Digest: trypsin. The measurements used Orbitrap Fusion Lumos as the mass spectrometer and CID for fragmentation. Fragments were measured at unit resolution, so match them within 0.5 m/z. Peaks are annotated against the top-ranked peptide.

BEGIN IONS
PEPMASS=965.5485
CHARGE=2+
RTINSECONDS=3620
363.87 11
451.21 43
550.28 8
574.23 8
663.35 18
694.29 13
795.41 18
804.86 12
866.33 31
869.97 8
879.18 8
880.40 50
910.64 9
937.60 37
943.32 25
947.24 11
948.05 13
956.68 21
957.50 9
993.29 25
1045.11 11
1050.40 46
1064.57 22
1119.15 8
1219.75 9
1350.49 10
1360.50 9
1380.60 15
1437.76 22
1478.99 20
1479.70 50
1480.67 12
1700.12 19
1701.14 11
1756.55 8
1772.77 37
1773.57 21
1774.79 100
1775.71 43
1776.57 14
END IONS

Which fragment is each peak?
451.21,y1
550.28,y2
663.35,y3
694.29,b5
795.41,b6
866.33,b7
880.40,y5
956.68,precursor-H2O++
1050.40,b9
1064.57,y7
1380.60,b12
1437.76,y12
1479.70,b13
1480.67,b13 13C

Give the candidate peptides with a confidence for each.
{"[+304.2071]-STSGGTAALGC[+57.0215]LVK[+304.2071]": "99%"}

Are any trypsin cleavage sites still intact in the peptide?
There are none.

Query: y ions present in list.
y1, y2, y3, y5, y7 and y12.